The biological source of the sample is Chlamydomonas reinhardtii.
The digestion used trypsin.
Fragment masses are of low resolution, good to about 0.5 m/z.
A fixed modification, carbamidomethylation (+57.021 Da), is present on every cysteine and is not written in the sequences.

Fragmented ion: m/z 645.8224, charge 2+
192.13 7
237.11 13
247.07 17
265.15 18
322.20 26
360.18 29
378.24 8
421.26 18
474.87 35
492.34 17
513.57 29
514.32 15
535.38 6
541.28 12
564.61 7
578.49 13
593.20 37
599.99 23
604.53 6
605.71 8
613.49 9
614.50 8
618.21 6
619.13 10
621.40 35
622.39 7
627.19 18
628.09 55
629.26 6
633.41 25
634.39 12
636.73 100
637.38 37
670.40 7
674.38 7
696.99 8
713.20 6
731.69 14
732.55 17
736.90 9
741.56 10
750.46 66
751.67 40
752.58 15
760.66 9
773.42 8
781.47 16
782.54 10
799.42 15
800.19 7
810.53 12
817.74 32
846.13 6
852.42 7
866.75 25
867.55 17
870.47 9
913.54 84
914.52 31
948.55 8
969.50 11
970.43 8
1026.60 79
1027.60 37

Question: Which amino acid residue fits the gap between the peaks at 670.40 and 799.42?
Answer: Gap of 129.02 observed, consistent with residue mass 129.04 for glutamate (E).

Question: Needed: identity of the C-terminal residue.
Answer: Arginine, R.

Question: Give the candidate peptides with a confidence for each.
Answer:
- YTLYEEAVFR (near certain, 99%)

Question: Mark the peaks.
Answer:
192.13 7 ?
237.11 13 a2
247.07 17 b2-H2O
265.15 18 b2
322.20 26 y2
360.18 29 b3-H2O
378.24 8 b3
421.26 18 y3
474.87 35 ?
492.34 17 y4
513.57 29 ?
514.32 15 ?
535.38 6 ?
541.28 12 b4
564.61 7 y9++
578.49 13 ?
593.20 37 ?
599.99 23 ?
604.53 6 ?
605.71 8 ?
613.49 9 ?
614.50 8 ?
618.21 6 ?
619.13 10 ?
621.40 35 y5
622.39 7 y5 isotope
627.19 18 ?
628.09 55 ?
629.26 6 ?
633.41 25 ?
634.39 12 ?
636.73 100 prec-H2O++
637.38 37 ?
670.40 7 b5
674.38 7 ?
696.99 8 ?
713.20 6 ?
731.69 14 ?
732.55 17 ?
736.90 9 ?
741.56 10 ?
750.46 66 y6
751.67 40 ?
752.58 15 ?
760.66 9 ?
773.42 8 ?
781.47 16 b6-H2O
782.54 10 b6-H2O isotope
799.42 15 b6
800.19 7 ?
810.53 12 ?
817.74 32 ?
846.13 6 ?
852.42 7 b7-H2O
866.75 25 ?
867.55 17 ?
870.47 9 b7
913.54 84 y7
914.52 31 y7 isotope
948.55 8 ?
969.50 11 b8
970.43 8 b8 isotope
1026.60 79 y8
1027.60 37 y8 isotope

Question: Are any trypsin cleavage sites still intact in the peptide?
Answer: Count: 0.